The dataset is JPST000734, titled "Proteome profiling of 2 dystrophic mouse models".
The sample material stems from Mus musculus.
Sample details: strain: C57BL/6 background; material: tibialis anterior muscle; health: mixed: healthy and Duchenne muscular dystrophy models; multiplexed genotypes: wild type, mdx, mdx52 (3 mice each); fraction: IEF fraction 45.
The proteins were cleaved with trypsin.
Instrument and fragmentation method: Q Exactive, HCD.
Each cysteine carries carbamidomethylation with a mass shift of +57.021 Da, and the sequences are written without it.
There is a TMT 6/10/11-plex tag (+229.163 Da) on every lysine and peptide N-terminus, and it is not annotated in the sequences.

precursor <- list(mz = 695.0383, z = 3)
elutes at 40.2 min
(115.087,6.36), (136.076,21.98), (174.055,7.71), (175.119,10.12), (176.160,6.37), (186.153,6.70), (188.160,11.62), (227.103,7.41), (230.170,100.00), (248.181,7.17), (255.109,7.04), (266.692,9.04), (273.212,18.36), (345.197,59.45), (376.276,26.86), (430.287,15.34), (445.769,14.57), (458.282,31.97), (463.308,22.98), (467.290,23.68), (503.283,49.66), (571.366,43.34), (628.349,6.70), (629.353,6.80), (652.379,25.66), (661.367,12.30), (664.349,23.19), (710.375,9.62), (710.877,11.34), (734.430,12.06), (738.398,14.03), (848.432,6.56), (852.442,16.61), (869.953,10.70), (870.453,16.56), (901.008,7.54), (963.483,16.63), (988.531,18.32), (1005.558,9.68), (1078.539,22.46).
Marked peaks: y1 +K at 376.276 | y2 +S at 463.308 | y4 +GW[Dioxidation] at 738.398 | y5 +N at 852.442 | y7 +PE at 1078.539 | y12++ at 869.953 | b1 +D at 345.197 | b2 +I at 458.282 | b3 +L at 571.366 | b4 +Y at 734.430 | b5++ +R at 445.769 | b6 +D at 1005.558 | b6++ at 503.283 | y3-NH3 at 664.349 | y6-H2O at 963.483 | b6-NH3 at 988.531 | a2 at 430.287 | int. PE at 227.103 | imm Y at 136.076 | intact tag at 230.170 | y12++ isotope at 870.453
Match: DILYRDPENGW[Dioxidation]SK
Estimated probability: 90%
Close rivals: none close
Modifications: dioxidation on W11; Calculated monoisotopic mass: 2082.0788 Da; Error: +6.9 ppm; Bonds covered: 10 of 12; Taxon: Mus musculus; Measured neutral mass: 2082.093 Da; Order taken from the database: P7-E8, G10-W11